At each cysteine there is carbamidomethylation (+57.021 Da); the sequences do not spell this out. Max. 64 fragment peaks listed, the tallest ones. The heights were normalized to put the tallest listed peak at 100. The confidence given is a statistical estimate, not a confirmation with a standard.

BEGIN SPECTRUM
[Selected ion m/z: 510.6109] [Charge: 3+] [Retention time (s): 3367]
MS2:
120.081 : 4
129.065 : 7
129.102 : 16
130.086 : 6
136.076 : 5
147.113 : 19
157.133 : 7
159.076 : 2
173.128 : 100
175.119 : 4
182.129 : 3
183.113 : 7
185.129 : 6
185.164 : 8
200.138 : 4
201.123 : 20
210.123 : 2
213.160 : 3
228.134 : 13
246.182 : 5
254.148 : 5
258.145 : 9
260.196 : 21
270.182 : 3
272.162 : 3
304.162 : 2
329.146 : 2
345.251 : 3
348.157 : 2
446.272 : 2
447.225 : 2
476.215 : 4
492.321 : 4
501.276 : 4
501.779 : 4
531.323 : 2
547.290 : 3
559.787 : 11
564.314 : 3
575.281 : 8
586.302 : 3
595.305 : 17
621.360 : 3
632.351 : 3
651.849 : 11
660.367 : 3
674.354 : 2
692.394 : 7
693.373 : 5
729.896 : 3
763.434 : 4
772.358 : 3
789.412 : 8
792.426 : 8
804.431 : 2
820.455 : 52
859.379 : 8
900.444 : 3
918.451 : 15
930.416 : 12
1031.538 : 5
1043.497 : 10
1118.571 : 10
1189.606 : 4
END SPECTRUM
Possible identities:
1. AGVLASLEEERDIK (confident)
Modified residues: none
Elemental formula: C65H112N18O24
Theoretical neutral mass: 1528.8097 Da
Mass error: +0.8 ppm
Cleavages seen: 12 of 13
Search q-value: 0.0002
Peak identities: 147.113 = y1 +K; 260.196 = y2 +I; 531.323 = y4 +RD; 660.367 = y5 +E; 789.412 = y6 +E; 918.451 = y7 +E; 1031.538 = y8 +L; 1118.571 = y9 +S; 559.787 = y9++; 1189.606 = y10 +A; 595.305 = y10++; 651.849 = y11++ +L; 729.896 = y13++ +GV; 129.065 = b2 +AG; 228.134 = b3 +V; 129.102 = y1-H2O; 130.086 = y1-NH3; 900.444 = y7-H2O; 586.302 = y10-H2O++; 210.123 = b3-H2O; 200.138 = a3; 254.148 = int LAS-H2O; 270.182 = int GVL; 272.162 = int LAS

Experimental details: Proteolysis was carried out with trypsin. Acquisition instrument: Q Exactive HF.